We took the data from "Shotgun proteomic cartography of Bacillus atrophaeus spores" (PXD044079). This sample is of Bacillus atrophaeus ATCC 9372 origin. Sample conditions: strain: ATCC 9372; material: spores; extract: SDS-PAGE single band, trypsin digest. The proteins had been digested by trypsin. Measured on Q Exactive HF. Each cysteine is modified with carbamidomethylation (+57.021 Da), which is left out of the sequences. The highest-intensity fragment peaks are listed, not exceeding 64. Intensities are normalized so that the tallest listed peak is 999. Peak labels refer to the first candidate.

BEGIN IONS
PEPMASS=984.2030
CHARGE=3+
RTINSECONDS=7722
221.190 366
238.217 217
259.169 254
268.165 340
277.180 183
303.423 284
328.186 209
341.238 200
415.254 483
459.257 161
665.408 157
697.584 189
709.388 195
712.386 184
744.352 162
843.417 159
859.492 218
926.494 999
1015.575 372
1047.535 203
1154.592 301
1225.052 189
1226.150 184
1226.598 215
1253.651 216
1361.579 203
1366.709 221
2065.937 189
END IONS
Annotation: y9 = 859.49, y11 = 1015.58, b3 = 328.19
Peptide candidates:
  IDVPAKEAGVVSEIVADEIGVAAMLLGAGR (60%)
Measured neutral mass: 2949.587 Da